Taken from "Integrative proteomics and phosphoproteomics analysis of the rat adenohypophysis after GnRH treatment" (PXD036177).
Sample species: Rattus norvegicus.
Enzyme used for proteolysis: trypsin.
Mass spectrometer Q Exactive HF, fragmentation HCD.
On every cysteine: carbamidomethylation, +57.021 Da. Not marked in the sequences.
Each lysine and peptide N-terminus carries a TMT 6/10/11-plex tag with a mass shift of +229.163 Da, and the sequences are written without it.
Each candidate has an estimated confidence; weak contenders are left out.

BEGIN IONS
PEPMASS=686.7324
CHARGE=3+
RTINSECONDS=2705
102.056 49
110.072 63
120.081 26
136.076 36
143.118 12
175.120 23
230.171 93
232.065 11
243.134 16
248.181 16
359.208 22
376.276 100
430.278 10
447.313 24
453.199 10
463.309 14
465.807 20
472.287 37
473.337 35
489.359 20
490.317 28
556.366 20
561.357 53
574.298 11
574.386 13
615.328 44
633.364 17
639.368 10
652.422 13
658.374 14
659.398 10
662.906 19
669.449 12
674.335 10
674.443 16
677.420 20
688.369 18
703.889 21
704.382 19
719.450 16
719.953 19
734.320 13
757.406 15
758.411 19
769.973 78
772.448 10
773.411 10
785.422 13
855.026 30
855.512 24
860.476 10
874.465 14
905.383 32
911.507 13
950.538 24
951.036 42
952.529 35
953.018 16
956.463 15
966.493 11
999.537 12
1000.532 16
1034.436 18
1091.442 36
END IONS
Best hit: TKLESMEEYLK
ID confidence: almost certain
Competing matches: none
Molecular formula: C84[13C]12H159N16[15N]3O27S
Error: +3.2 ppm
Share of listed intensity explained: 24%
Cleavages seen: 5 of 10
Protein: Iron-responsive element-binding protein 2 (Ireb2, Q62751)
Protein positions: 404-414
Precursor neutral mass: 2057.175 Da
Residues whose order the peaks leave open: T1-E4, S5-E7
Fragment matches:
y(1) 376.276
y(2) 489.359
y(3) 652.422
b(4)^2 465.807
b(7)^2 639.368
b(8)^2 703.889
b(9)^2 785.422
immonium E 102.056
immonium Y 136.076
intact tag 230.171
Further peaks fit a co-eluting peptide: GVGIISEGNETVEDIAAR, 3+, precursor 687.04. Ions: y(1) 175.120, y(4) 430.278, b(4) 556.366, b(5) 669.449, y(8) 874.465